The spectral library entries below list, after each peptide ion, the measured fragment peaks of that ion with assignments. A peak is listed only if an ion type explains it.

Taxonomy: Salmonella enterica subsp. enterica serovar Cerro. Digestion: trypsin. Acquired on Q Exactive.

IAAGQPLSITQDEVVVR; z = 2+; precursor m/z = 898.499
129.066 49 (AG internal); 143.081 46 (AA internal); 157.133 51 (a2); 173.128 12 (LS-CO internal); 175.119 62 (y1); 183.149 72 (PL-CO internal); 185.128 147 (b2); 186.087 79 (GQ internal); 200.103 24 (AAG internal); 201.123 14 (LS internal)
211.144 77 (PL internal); 256.165 74 (b3); 257.124 142 (AGQ internal); 274.187 33 (y2); 280.165 28 (PLS-H2O internal); 283.140 27 (GQP internal); 285.192 14 (a4); 298.176 45 (PLS internal); 313.186 48 (b4); 328.161 156 (AAGQ internal)
373.255 45 (y3); 396.223 72 (GQPL internal); 411.259 16 (PLSI internal); 413.250 51 (a5); 423.234 14 (b5-H2O); 424.218 39 (b5-NH3); 441.245 84 (b5); 472.324 44 (y4); 538.301 15 (b6); 601.366 113 (y5)
669.375 22 (y12-H2O^2); 678.379 112 (y12^2); 716.394 50 (y6); 733.400 34 (y13-H2O^2); 844.450 60 (y7); 945.498 283 (y8); 1058.583 129 (y9); 1127.599 12 (y10-H2O); 1128.601 12 (y10-H2O+i); 1145.615 287 (y10)
1258.698 83 (y11); 1337.745 33 (y12-H2O); 1338.734 33 (y12-NH3); 1355.751 1000 (y12); 1540.829 37 (y14); 1611.870 18 (y15)
Probability correct: 99%

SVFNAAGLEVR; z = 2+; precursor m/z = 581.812
84.045 59 (immonium E-H2O); 86.097 1000 (immonium L/I); 87.056 72 (immonium N); 102.055 44 (immonium E); 120.081 454 (immonium F); 143.118 83 (GL-CO internal); 158.093 33 (y1-NH3); 159.113 438 (a2); 171.113 41 (GL internal); 175.119 151 (y1)
187.108 195 (b2); 234.124 34 (FN-CO internal); 242.150 206 (AGL internal); 262.118 138 (FN internal); 274.186 123 (y2); 313.187 81 (AAGL internal); 333.155 52 (FNA internal); 361.187 31 (VFN internal); 403.231 33 (y3); 573.337 209 (y5)
644.373 225 (y6); 715.408 159 (y7); 829.450 143 (y8); 976.521 100 (y9)
Probability correct: 99%